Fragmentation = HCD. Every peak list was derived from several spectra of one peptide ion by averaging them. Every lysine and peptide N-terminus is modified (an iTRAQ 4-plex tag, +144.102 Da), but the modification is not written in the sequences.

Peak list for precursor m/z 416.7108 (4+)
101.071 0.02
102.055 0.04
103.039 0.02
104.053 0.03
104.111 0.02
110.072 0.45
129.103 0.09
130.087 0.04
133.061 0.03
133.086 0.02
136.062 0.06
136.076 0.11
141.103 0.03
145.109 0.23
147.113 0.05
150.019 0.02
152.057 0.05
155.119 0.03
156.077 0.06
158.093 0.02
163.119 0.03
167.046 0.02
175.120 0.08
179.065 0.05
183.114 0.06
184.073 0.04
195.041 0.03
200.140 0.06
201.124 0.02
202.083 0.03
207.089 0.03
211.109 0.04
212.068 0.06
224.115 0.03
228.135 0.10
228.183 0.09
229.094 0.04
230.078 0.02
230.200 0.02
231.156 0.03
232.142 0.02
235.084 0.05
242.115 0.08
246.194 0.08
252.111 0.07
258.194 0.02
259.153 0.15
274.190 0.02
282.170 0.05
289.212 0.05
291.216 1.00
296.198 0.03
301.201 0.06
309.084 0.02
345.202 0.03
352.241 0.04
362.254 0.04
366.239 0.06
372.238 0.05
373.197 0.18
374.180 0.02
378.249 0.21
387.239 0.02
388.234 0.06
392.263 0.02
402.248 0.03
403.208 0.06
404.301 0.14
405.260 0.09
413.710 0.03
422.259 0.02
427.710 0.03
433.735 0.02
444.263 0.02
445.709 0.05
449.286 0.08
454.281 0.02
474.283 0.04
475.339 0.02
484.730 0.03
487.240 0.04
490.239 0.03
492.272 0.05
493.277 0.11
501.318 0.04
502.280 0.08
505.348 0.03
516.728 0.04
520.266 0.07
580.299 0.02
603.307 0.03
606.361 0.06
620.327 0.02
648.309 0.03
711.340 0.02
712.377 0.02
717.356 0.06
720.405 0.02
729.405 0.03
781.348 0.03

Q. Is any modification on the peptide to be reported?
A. Yes, the peptide has oxidation on M4.

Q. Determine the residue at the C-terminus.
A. Lysine (K)

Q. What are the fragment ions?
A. {"291.22": "y1", "404.30": "y2", "259.15": "b1", "373.20": "b2", "520.27": "b3", "781.35": "b5", "516.73": "b7^2+", "274.19": "y1-NH3", "501.32": "y3-NH3", "729.41": "y5-NH3", "433.74": "y6-NH3^2+", "603.31": "b4-CH4SO", "717.36": "b5-CH4SO", "231.16": "a1", "345.20": "a2", "492.27": "a3", "104.05": "imm(M)", "110.07": "imm(H)", "145.11": "tag ion"}

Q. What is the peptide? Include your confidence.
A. NNFM[+15.9949]NHNNNLK, probability 0.99

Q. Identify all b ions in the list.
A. b1, b2, b3, b5 and b7.

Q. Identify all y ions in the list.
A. y1 and y2.